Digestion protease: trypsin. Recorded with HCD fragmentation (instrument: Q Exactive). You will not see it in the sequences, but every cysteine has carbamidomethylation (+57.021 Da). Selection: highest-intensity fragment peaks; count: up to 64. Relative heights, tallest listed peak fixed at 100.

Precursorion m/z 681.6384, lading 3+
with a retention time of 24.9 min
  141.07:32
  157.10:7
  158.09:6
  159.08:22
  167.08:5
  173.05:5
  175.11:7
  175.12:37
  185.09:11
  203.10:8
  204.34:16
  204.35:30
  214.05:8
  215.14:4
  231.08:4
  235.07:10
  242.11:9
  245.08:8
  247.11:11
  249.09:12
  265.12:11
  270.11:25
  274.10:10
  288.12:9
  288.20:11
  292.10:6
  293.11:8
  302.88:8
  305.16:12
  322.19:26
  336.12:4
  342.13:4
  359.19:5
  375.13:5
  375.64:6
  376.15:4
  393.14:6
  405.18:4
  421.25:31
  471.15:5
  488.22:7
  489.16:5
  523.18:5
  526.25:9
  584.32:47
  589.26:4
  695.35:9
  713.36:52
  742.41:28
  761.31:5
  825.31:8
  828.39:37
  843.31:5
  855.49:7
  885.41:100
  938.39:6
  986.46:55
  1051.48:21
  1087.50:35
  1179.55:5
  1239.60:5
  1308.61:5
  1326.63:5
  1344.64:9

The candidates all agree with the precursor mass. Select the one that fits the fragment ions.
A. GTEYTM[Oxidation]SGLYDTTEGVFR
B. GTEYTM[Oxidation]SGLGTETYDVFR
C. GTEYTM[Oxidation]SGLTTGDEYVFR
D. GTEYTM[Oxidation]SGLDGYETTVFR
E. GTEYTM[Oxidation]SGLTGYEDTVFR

It is C, GTEYTM[Oxidation]SGLTTGDEYVFR.

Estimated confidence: near certain
Fragment annotation: 175.12 y1 +R, 322.19 y2 +F, 421.25 y3 +V, 584.32 y4 +Y, 713.36 y5 +E, 828.39 y6 +D, 885.41 y7 +G, 986.46 y8 +T, 1087.50 y9 +T, 1344.64 y12 +SGL, 159.08 b2 +GT, 288.12 b3 +E, 843.31 b8, 158.09 y1-NH3, 305.16 y2-NH3, 695.35 y5-H2O, 1239.60 y11-H2O, 1326.63 y12-H2O, 141.07 b2-H2O, 270.11 b3-H2O, 825.31 b8-H2O, 938.39 b9-H2O, 173.05 int. GD, 175.11 int. TT-CO, 185.09 int. TT-H2O, 203.10 int. TT, 215.14 int. LT, 231.08 int. TM[Oxidation]-H2O, 235.07 int. M[Oxidation]S, 245.08 int. DE, 247.11 int. YT-H2O, 249.09 int. TM[Oxidation], 265.12 int. YT, 274.10 int. TGD, 292.10 int. M[Oxidation]SG, 293.11 int. EY, 336.12 int. TM[Oxidation]S, 359.19 int. SGLT, 393.14 int. TM[Oxidation]SG, 405.18 int. M[Oxidation]SGL